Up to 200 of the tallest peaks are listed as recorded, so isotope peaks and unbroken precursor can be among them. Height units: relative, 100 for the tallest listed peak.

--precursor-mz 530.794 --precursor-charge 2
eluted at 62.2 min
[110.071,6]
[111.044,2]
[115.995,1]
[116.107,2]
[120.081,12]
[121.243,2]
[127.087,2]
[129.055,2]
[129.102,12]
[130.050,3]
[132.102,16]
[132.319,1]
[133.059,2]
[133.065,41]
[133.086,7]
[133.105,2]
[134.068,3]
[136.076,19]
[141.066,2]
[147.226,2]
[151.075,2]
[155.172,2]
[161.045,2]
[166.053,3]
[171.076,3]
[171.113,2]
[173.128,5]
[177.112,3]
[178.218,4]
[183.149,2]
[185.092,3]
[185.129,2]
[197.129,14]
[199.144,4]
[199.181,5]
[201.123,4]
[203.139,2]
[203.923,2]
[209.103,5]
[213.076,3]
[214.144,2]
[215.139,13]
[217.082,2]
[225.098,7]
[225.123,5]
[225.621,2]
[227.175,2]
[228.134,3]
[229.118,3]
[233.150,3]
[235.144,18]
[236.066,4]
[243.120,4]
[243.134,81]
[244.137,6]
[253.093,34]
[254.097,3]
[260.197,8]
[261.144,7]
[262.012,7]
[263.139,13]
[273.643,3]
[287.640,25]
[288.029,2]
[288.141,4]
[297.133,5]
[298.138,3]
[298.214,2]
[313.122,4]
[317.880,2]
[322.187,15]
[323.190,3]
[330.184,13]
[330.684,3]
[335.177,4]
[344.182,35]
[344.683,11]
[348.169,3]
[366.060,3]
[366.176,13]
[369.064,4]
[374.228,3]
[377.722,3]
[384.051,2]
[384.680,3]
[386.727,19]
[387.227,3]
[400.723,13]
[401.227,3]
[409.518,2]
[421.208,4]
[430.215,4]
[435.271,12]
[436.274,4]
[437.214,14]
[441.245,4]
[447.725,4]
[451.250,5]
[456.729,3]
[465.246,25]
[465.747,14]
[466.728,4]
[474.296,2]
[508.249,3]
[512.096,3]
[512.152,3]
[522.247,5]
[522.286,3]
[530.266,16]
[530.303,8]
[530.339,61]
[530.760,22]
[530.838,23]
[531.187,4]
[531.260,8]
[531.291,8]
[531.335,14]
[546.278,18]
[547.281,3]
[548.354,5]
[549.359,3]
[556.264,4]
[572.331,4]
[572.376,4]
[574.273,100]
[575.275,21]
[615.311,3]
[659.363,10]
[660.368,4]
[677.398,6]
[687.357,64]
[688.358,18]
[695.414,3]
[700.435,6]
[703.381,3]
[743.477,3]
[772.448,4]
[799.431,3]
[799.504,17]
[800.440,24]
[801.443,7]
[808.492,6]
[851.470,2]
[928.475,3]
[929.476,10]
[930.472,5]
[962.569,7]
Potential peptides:
1. DHIAHIIEL, 99%
Molecular formula: C48H77N13O14 | Monoisotopic mass: 1059.5713 Da | Share of listed intensity explained: 53% | Taxon: Homo sapiens | Neutral mass: 1059.573 Da | Residues whose order the peaks leave open: D1-H2
Fragment ions: 110.071 is Imm-H; 132.102 is y1; 185.129 is int. IA; 199.181 is int. II-CO; 209.103 is int. AH; 225.098 is a2; 227.175 is int. II; 243.134 is y2-H2O; 244.137 is y2-H2O isotope; 253.093 is b2; 254.097 is b2 isotope; 261.144 is y2; 287.640 is b5++; 288.141 is b5++ isotope; 322.187 is int. HIA; 323.190 is int. HIA isotope; 335.177 is b6-H2O++; 344.182 is b6++; 344.683 is b6++ isotope; 348.169 is b3-H2O; 366.176 is b3; 374.228 is y3; 400.723 is b7++; 401.227 is b7++ isotope; 435.271 is int. IAHI; 436.274 is int. IAHI isotope; 437.214 is b4; 465.246 is b8++; 465.747 is b8++ isotope; 546.278 is a5; 547.281 is a5 isotope; 556.264 is b5-H2O; 574.273 is b5; 575.275 is b5 isotope; 659.363 is a6; 660.368 is a6 isotope; 677.398 is y6-H2O; 687.357 is b6; 688.358 is b6 isotope; 695.414 is y6; 772.448 is a7; 800.440 is b7; 801.443 is b7 isotope; 808.492 is y7; 929.476 is b8; 930.472 is b8 isotope
Probably mixed in: VYVQNVVKL [z=2] - 260.197 is y2; 263.139 is b2; 572.376 is y5; 700.435 is y6; 703.381 is b6; 799.504 is y7; 962.569 is y8

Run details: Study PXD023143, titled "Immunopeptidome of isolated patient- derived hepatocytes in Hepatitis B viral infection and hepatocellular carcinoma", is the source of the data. Organism: Homo sapiens. The sample: extract: HLA-I bound peptides (immunoprecipitation). The workflow contained no protease digestion step. Data were collected with HCD fragmentation on Orbitrap Fusion Lumos.